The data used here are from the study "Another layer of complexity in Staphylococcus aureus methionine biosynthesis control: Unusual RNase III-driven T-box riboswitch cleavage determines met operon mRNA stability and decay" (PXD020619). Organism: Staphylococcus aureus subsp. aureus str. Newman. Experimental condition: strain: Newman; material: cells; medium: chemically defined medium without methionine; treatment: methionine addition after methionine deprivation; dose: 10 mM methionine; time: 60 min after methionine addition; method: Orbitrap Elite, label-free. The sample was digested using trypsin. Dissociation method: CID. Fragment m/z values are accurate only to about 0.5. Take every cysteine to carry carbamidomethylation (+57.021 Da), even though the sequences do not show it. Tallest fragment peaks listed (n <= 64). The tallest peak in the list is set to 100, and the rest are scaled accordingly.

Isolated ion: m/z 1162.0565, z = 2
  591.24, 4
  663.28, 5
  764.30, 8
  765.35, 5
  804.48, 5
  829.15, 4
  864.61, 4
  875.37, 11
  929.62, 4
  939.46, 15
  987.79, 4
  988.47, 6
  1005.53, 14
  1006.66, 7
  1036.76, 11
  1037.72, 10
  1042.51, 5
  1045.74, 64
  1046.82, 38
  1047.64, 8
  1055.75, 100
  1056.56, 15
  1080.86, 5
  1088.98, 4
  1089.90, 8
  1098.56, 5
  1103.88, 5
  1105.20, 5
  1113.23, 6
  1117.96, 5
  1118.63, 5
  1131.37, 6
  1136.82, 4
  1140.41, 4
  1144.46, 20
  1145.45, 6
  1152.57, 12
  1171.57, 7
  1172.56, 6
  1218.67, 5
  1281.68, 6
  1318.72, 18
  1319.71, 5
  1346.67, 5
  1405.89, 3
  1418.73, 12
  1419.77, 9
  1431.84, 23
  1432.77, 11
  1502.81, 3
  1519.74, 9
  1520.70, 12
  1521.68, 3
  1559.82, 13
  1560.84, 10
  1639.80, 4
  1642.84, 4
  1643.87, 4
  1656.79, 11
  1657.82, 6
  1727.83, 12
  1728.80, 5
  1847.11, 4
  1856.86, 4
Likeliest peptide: VNPGVEAHTHEFIQTGQEDSK (prob. 0.99)
Intensity explained: 65%; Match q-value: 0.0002; Organism: Staphylococcus aureus; Observed mass: 2322.098 Da
What each peak is:
- 663.28: y6
- 764.30: y7
- 765.35: y7 M+1
- 804.48: b8
- 829.15: y14²⁺
- 864.61: y15²⁺
- 875.37: y8-NH3
- 988.47: y9-NH3
- 1005.53: y9
- 1006.66: y9 M+1
- 1042.51: b10
- 1045.74: b19²⁺
- 1055.75: y19²⁺
- 1152.57: y10
- 1171.57: b11
- 1172.56: b11 M+1
- 1281.68: y11
- 1318.72: b12
- 1319.71: b12 M+1
- 1418.73: y12
- 1419.77: y12 M+1
- 1431.84: b13
- 1432.77: b13 M+1
- 1502.81: y13-NH3
- 1519.74: y13
- 1559.82: b14
- 1560.84: b14 M+1
- 1639.80: y14-NH3
- 1642.84: b15-H2O
- 1656.79: y14
- 1657.82: y14 M+1
- 1727.83: y15
- 1728.80: y15 M+1
- 1856.86: y16